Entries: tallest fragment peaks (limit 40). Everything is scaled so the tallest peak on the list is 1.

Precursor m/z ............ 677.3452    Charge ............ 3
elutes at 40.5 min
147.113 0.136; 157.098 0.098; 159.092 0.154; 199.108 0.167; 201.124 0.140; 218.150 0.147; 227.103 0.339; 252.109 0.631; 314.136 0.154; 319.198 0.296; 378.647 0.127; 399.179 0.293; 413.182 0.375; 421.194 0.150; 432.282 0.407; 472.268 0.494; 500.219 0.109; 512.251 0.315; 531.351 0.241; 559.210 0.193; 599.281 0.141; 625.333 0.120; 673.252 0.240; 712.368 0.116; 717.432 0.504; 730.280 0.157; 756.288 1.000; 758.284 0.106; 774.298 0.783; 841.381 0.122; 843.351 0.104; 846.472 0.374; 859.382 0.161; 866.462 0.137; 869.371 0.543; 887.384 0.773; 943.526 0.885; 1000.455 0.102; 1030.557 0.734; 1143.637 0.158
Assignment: [Carbamidomethyl]-GHFC[Carbamidomethyl]GGTLISPEWVLTAK (more likely than not, 70%); GH[Carbamidomethyl]FC[Carbamidomethyl]GGTLISPEWVLTAK (less likely, 5%)
Precursor neutral mass: 2029.014 Da
Labelled peaks (top candidate): 147.113 (y1+ +K) | 218.150 (y2+ +A) | 319.198 (y3+ +T) | 432.282 (y4+ +L) | 531.351 (y5+ +V) | 717.432 (y6+ +W) | 846.472 (y7+ +E) | 943.526 (y8+ +P) | 472.268 (y8++) | 1030.557 (y9+ +S) | 1143.637 (y10+ +I) | 252.109 (b2+ +[Carbamidomethyl]-GH) | 399.179 (b3+ +F) | 559.210 (b4+ +C[Carbamidomethyl]) | 673.252 (b6+ +GG) | 774.298 (b7+ +T) | 887.384 (b8+ +L) | 201.124 (y2-NH3+) | 756.288 (b7-H2O+) | 378.647 (b7-H2O++) | 869.371 (b8-H2O+) | 199.108 (int. PE-CO) | 227.103 (int. PE) | 314.136 (int. SPE) | 413.182 (int. PEW) | 512.251 (int. PEWV) | 625.333 (int. PEWVL) | 159.092 (imm. W)

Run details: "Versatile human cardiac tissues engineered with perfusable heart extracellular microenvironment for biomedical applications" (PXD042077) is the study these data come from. The sample originates from Sus scrofa domesticus. Decellularized porcine heart extracellular matrix (HEM) hydrogel, used as a scaffold for engineered human cardiac tissues, was profiled by bottom-up proteomics. The design tests reproducibility across production batches from one donor (A#1–A#3) and across different donor hearts (A, B, C). Porcine hearts decellularized and processed to ECM hydrogel; bottom-up proteomics digestion; LC-MS/MS on Q Exactive HF. Sample conditions: material: decellularized heart extracellular matrix hydrogel. Cleaved with trypsin. Acquired on Q Exactive HF with HCD.